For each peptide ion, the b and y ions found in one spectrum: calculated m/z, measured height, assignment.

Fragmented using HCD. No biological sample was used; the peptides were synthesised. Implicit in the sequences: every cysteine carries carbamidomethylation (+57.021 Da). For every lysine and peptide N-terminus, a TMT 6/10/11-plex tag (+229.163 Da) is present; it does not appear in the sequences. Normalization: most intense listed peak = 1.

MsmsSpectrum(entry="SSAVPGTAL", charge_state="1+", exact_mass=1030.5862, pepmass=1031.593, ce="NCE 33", data=[(317.202, 0.040, "b1"), (404.234, 0.080, "b2"), (458.261, 0.170, "y5"), (475.271, 0.670, "b3"), (557.329, 0.020, "y6"), (574.340, 1.000, "b4"), (671.393, 0.010, "b5"), (728.414, 0.030, "b6"), (829.462, 0.050, "b7"), (900.499, 0.030, "b8")])

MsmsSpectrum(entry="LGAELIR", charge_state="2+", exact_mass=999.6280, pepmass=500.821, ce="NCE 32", data=[(175.119, 1.000, "y1"), (288.203, 0.040, "y2"), (343.254, 0.200, "b1"), (400.276, 0.050, "b2"), (401.287, 0.340, "y3"), (471.313, 0.130, "b3"), (530.330, 0.030, "y4"), (600.355, 0.810, "b4"), (601.367, 0.170, "y5"), (658.388, 0.340, "y6"), (713.440, 0.850, "b5"), (826.524, 0.290, "b6")])

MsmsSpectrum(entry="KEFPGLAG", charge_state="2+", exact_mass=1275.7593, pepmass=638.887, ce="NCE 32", data=[(147.076, 0.040, "y2"), (260.160, 0.020, "y3"), (414.235, 0.200, "y5"), (480.800, 0.090, "b4^2+"), (509.310, 0.670, "b5^2+"), (561.303, 0.040, "y6"), (565.852, 1.000, "b6^2+"), (601.371, 0.640, "b7^2+"), (716.471, 0.100, "b2"), (863.539, 0.130, "b3"), (1017.613, 0.030, "b5"), (1130.697, 0.010, "b6")])

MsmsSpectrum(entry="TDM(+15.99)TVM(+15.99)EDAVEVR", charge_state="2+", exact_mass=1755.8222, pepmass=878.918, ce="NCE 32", data=[(175.119, 0.450, "y1"), (274.187, 0.760, "y2"), (331.218, 0.190, "b1"), (403.230, 0.050, "y3"), (446.245, 0.780, "b2"), (502.298, 0.040, "y4"), (573.336, 1.000, "y5"), (593.280, 0.070, "b3"), (688.362, 0.170, "y6"), (694.328, 0.060, "b4"), (793.396, 0.310, "b5"), (817.405, 0.120, "y7"), (964.440, 0.040, "y8"), (1063.509, 0.120, "y9"), (1069.474, 0.030, "b7"), (1164.557, 0.050, "y10"), (1255.538, 0.050, "b9"), (1311.592, 0.060, "y11"), (1354.607, 0.030, "b10"), (1483.649, 0.060, "b11"), (1582.718, 0.030, "b12")])

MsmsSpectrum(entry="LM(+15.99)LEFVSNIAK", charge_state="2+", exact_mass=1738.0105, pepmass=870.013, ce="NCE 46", data=[(343.254, 1.000, "b1"), (376.276, 0.540, "y1"), (447.313, 0.470, "y2"), (490.290, 0.150, "b2"), (560.397, 0.120, "y3"), (603.374, 0.040, "b3"), (674.440, 0.110, "y4"), (732.416, 0.080, "b4"), (761.472, 0.150, "y5"), (860.540, 0.040, "y6"), (879.485, 0.030, "b5"), (1007.609, 0.030, "y7")])

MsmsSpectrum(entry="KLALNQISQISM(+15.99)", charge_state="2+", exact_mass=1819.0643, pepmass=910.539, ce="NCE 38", data=[(166.053, 0.170, "y1"), (253.085, 0.270, "y2"), (366.169, 0.040, "y3"), (563.871, 1.000, "b6^2+"), (587.428, 0.180, "b1"), (620.413, 0.340, "b7^2+"), (663.929, 0.290, "b8^2+"), (700.512, 0.100, "b2"), (727.958, 0.140, "b9^2+"), (771.549, 0.110, "b3"), (784.500, 0.030, "b10^2+"), (828.016, 0.020, "b11^2+"), (884.633, 0.080, "b4"), (998.676, 0.140, "b5"), (1126.735, 0.140, "b6"), (1239.819, 0.040, "b7"), (1326.851, 0.030, "b8"), (1454.910, 0.010, "b9")])

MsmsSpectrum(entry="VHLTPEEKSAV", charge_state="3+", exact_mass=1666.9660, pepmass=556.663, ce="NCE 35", data=[(118.086, 0.020, "y1"), (189.123, 0.020, "y2"), (233.652, 0.200, "b2^2+"), (290.194, 0.210, "b3^2+"), (329.239, 0.210, "b1"), (340.718, 0.590, "b4^2+"), (389.245, 0.040, "b5^2+"), (453.766, 0.030, "b6^2+"), (466.298, 1.000, "b2"), (494.779, 0.350, "y7^2+"), (518.287, 0.020, "b7^2+"), (545.303, 0.030, "y8^2+"), (579.382, 0.320, "b3"), (633.413, 0.140, "y4"), (680.429, 0.400, "b4"), (696.916, 0.030, "b8^2+"), (762.456, 0.170, "y5"), (891.498, 0.100, "y6"), (988.551, 0.380, "y7"), (1089.599, 0.020, "y8")])

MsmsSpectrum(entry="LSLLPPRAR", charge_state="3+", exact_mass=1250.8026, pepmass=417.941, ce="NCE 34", data=[(175.119, 0.150, "y1"), (246.156, 0.040, "y2"), (250.159, 0.040, "y4^2+"), (298.685, 0.570, "y5^2+"), (343.254, 0.090, "b1"), (355.227, 0.080, "y6^2+"), (411.769, 0.030, "y7^2+"), (430.286, 0.520, "b2"), (455.285, 0.180, "y8^2+"), (499.310, 0.210, "y4"), (503.834, 0.080, "b7^2+"), (539.353, 0.040, "b8^2+"), (543.370, 1.000, "b3"), (596.363, 0.480, "y5"), (656.454, 0.320, "b4"), (709.447, 0.040, "y6"), (909.563, 0.030, "y8")])

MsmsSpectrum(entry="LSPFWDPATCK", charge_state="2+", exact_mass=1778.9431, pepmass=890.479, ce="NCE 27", data=[(343.254, 0.580, "b1"), (376.276, 0.140, "y1"), (403.226, 0.020, "y5^2+"), (430.286, 0.860, "b2"), (536.306, 0.110, "y2"), (637.354, 0.080, "y3"), (674.407, 0.090, "b4"), (675.839, 0.050, "y9^2+"), (708.391, 0.020, "y4"), (719.355, 0.070, "y10^2+"), (805.444, 1.000, "y5"), (860.487, 0.070, "b5"), (920.471, 0.090, "y6"), (975.514, 0.400, "b6"), (1106.550, 0.020, "y7")])

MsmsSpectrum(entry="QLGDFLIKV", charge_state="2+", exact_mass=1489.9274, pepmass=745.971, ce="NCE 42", data=[(358.229, 1.000, "b1"), (471.313, 0.250, "b2"), (475.344, 0.580, "y2"), (528.334, 0.110, "b3"), (588.428, 0.270, "y3"), (643.361, 0.900, "b4"), (687.431, 0.070, "b8^2+"), (701.512, 0.140, "y4"), (790.430, 0.480, "b5"), (848.581, 0.200, "y5"), (903.514, 0.450, "b6"), (963.608, 0.030, "y6"), (1016.598, 0.210, "b7"), (1020.629, 0.120, "y7"), (1133.713, 0.100, "y8")])

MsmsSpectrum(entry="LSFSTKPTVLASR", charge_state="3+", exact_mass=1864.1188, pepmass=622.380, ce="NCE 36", data=[(175.119, 0.420, "y1"), (262.151, 0.050, "y2"), (333.188, 0.050, "y3"), (343.254, 0.260, "b1"), (430.286, 0.130, "b2"), (446.272, 0.070, "y4"), (545.341, 0.040, "y5"), (550.853, 0.080, "y8^2+"), (561.850, 0.650, "b6^2+"), (577.355, 0.080, "b3"), (601.377, 1.000, "y9^2+"), (610.376, 0.040, "b7^2+"), (644.893, 0.120, "y10^2+"), (646.388, 0.050, "y6"), (660.900, 0.240, "b8^2+"), (664.387, 0.070, "b4"), (710.434, 0.360, "b9^2+"), (718.427, 0.130, "y11^2+"), (743.441, 0.450, "y7"), (761.943, 0.470, "y12^2+"), (765.434, 0.050, "b5"), (766.976, 0.270, "b10^2+"), (802.495, 0.180, "b11^2+"), (846.011, 0.250, "b12^2+"), (1100.699, 0.020, "y8"), (1122.692, 0.010, "b6"), (1288.779, 0.030, "y10"), (1522.879, 0.010, "y12")])

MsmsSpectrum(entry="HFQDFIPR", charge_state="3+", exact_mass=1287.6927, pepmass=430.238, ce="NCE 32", data=[(136.589, 0.010, "y2^2+"), (175.119, 0.160, "y1"), (184.118, 0.110, "b1^2+"), (257.652, 0.040, "b2^2+"), (266.666, 0.070, "y4^2+"), (272.172, 0.490, "y2"), (321.682, 0.140, "b3^2+"), (367.229, 1.000, "b1"), (379.195, 0.370, "b4^2+"), (385.256, 0.180, "y3"), (452.729, 0.010, "b5^2+"), (514.298, 0.290, "b2"), (532.324, 0.490, "y4"), (642.356, 0.030, "b3"), (647.351, 0.510, "y5"), (757.383, 0.140, "b4"), (775.410, 0.110, "y6"), (904.451, 0.030, "b5"), (922.478, 0.020, "y7")])

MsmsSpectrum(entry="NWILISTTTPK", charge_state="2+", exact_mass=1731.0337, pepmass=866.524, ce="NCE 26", data=[(344.213, 0.160, "b1"), (473.328, 0.840, "y2"), (530.292, 0.240, "b2"), (574.376, 0.180, "y3"), (643.377, 0.570, "b3"), (675.424, 0.210, "y4"), (756.461, 0.600, "b4"), (776.472, 0.250, "y5"), (863.504, 1.000, "y6"), (869.545, 0.940, "b5"), (956.577, 0.230, "b6"), (976.588, 0.520, "y7"), (1057.624, 0.140, "b7"), (1089.672, 0.620, "y8"), (1158.672, 0.150, "b8"), (1202.756, 0.210, "y9"), (1259.720, 0.410, "b9"), (1388.835, 0.140, "y10")])